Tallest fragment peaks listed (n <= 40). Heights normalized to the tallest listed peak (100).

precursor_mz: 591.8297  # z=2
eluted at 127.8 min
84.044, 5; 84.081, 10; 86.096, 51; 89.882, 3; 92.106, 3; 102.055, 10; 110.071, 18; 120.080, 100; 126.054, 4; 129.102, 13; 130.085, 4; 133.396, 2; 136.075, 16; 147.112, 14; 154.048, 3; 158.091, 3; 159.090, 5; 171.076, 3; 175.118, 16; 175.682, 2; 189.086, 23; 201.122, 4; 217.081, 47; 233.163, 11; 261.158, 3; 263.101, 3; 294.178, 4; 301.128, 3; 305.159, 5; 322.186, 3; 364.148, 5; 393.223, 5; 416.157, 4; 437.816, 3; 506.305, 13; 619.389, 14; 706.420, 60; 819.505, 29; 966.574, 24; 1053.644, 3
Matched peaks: y1 +R 175.118 | y2 +F 322.186 | y3 +A 393.223 | y4 +L 506.305 | y5 +I 619.389 | y6 +S 706.420 | y7 +L 819.505 | y8 +F 966.574 | b2 +SE 217.081 | b3 +F 364.148 | y1-NH3 158.091 | y2-NH3 305.159 | a2 189.086 | int(LS) 201.122 | int(FL-CO) 233.163 | int(FL) 261.158 | E-H2O immonium 84.044 | L/I immonium 86.096 | E immonium 102.055 | F immonium 120.080
Sequences that fit:
* SEFLSILAFR, 99%
Elemental formula: C56H87N13O15 | Calculated mass: 1181.6445 Da | Error: +0.3 ppm | Share of listed intensity explained: 78% | Bonds covered: 8 of 9 | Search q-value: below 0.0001 | Protein: Nucleoside diphosphate-linked moiety X motif 6 (MEDL_36515, A0A8S3SU93) | Position in protein: 261-270 | Taxon: Mytilus edulis

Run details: The sample was prepared from Mytilus edulis. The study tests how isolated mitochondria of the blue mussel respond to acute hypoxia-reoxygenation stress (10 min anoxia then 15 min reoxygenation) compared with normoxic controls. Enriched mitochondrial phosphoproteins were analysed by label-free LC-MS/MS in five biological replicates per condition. Peptides were produced with trypsin as the protease. Which instrument? Q Exactive.